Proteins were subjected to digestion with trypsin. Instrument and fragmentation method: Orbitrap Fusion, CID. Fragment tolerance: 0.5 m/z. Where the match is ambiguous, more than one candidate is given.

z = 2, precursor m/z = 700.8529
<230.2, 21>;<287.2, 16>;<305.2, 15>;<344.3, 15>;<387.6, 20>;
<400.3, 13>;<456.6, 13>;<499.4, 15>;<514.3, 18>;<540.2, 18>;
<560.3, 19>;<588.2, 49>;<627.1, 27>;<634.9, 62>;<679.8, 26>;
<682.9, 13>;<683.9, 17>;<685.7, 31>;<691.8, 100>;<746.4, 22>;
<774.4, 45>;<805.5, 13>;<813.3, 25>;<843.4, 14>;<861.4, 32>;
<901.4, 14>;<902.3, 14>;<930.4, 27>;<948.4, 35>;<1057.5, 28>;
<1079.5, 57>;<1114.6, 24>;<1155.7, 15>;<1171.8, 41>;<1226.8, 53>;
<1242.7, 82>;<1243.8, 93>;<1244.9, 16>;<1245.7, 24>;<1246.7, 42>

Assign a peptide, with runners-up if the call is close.
[TMT6plex]-GGPFWSSMFR
Est. probability: 99%

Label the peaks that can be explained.
540.2 y4+ | 627.1 y5+ | 813.3 y6+ | 1057.5 y8+ | 1114.6 y9+ | 287.2 b1+ | 344.3 b2+ | 588.2 b4+ | 774.4 b5+ | 861.4 b6+ | 948.4 b7+ | 1079.5 b8+ | 1226.8 b9+ | 843.4 b6-H2O+ | 930.4 b7-H2O+ | 560.3 a4+ | 746.4 a5+ | 305.2 y2-NH3+ or y5-H2O++ | 691.8 p-H2O++

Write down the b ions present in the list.
b1, b2, b4, b5, b6, b7, b8 and b9.

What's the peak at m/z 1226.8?
The m/z 1226.8 peak is b9+, meaning the first 9 residues (GGPFWSSMF), charge 1+.

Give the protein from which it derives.
Uncharacterized protein (PAPYR_2476, A0ABQ8UPE3), residues 100 to 109.